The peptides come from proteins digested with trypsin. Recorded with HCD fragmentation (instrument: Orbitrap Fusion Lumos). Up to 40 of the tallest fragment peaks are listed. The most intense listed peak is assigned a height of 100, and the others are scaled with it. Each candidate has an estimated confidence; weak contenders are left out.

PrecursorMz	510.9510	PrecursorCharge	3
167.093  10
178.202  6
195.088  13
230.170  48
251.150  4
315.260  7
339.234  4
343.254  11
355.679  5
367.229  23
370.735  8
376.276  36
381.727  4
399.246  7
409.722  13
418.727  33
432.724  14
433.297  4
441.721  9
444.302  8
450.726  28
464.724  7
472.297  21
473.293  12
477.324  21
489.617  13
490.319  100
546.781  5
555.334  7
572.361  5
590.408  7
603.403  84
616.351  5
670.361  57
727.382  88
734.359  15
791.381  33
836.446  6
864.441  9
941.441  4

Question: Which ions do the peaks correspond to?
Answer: 490.32 = y2, 727.38 = b5-CH4SO, 603.40 = y3, 670.36 = b4-CH4SO, 230.17 = whole tag, 376.28 = y1, 791.38 = b5, 472.30 = b2, 734.36 = b4, 195.09 = int GH, 489.62 = precursor-CH4SO^3, 473.29 = y2-NH3, 343.25 = b1, 167.09 = int GH-CO, 864.44 = b6-CH4SO, 370.74 = y4^2, 444.30 = a2, 315.26 = a1, 399.25 = y5^2, 464.72 = b6^2, 555.33 = b3-CH4SO, 251.15 = int HL

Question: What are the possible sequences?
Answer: (+229.16)-LEM(+15.99)DGHLNK(+229.16)
P(correct): 0.99

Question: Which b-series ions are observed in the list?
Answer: b1, b2, b4, b5 and b6.